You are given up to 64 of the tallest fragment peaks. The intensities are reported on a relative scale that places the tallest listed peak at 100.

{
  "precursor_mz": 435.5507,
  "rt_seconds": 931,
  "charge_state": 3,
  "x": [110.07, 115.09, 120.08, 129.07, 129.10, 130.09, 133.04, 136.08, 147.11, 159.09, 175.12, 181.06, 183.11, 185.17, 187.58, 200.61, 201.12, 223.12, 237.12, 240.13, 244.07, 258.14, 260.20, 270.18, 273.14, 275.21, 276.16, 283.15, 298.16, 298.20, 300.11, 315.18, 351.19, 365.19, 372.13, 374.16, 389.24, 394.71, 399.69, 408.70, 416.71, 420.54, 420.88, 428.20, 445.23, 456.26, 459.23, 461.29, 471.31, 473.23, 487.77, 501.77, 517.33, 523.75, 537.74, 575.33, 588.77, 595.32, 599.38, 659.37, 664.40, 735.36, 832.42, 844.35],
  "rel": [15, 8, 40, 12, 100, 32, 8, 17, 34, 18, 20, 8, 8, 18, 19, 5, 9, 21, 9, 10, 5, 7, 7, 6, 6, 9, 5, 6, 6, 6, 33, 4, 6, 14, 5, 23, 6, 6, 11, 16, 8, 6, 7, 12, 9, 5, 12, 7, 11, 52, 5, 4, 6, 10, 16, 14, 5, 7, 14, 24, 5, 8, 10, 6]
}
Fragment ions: y_1 = 147.11 | y_2 = 275.21 | y_3 = 461.29 | y_4 = 575.33 | y_5 = 735.36 | y_6 = 832.42 | y_6 2+ = 416.71 | b_2 = 374.16 | b_2 2+ = 187.58 | b_3 = 473.23 | b_3 2+ = 237.12 | b_6 = 844.35 | y_1-H2O = 129.10 | y_1-NH3 = 130.09 | a_3 = 445.23 | internal-PC(+57.02)N = 372.13 | imm(C(cam)) = 133.04 | imm(W) = 159.09
Plausible peptides:
1. (+57.02)-C(+57.02)RVPC(+57.02)NWKK | 70%
Observed mass: 1303.630 Da

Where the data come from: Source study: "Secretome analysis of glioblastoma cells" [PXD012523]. The sample material stems from Homo sapiens. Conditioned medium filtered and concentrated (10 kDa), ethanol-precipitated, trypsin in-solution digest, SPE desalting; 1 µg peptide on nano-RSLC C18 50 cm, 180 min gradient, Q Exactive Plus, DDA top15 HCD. Sample conditions: strain: LN308 glioblastoma cell line; material: conditioned medium (secretome); medium: serum-free DMEM; extract: ethanol-precipitated proteins, tryptic digest. For digestion, trypsin was used. For these spectra the fragmentation method was HCD.